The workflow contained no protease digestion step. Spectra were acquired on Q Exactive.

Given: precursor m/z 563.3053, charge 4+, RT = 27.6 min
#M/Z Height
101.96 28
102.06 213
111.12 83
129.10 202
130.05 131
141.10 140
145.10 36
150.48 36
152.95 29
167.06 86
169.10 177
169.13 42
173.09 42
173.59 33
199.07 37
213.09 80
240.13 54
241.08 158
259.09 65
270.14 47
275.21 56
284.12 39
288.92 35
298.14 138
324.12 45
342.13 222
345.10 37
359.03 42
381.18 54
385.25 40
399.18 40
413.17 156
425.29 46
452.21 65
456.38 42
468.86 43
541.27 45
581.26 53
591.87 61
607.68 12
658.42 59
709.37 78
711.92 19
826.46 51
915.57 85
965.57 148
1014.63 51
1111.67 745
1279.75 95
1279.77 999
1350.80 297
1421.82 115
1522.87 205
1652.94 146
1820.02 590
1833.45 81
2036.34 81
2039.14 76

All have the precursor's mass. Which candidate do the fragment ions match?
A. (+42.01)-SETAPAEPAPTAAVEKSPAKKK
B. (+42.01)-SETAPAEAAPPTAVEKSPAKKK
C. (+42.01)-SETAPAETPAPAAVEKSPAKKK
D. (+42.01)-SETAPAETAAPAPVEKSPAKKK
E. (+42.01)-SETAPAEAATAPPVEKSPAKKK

(+42.01)-SETAPAETAAPAPVEKSPAKKK, candidate D. Matched b and y ions stand at 8 for A, 8 for B, 9 for C, 13 for D and 10 for E.

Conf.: 0.99
Labelled peaks: {"102.06": "a1+", "129.10": "y1-H2O+", "130.05": "b1+", "141.10": "int. AP-CO", "145.10": "int. TA-CO", "169.10": "int. AP", "173.09": "int. TA", "240.13": "int. APA", "241.08": "b2-H2O+", "259.09": "b2+", "270.14": "int. TAP", "275.21": "y2+", "298.14": "int. PAE", "342.13": "b3-H2O+", "385.25": "y7-NH3++", "399.18": "int. ETAP", "413.17": "b4-H2O+", "425.29": "int. PAKK", "581.26": "b6-H2O+", "591.87": "y11++", "658.42": "y6+", "915.57": "y8+", "1014.63": "y9+", "1111.67": "y10+", "1279.77": "y12+", "1350.80": "y13+", "1421.82": "y14+", "1522.87": "y15+", "1820.02": "y18+"}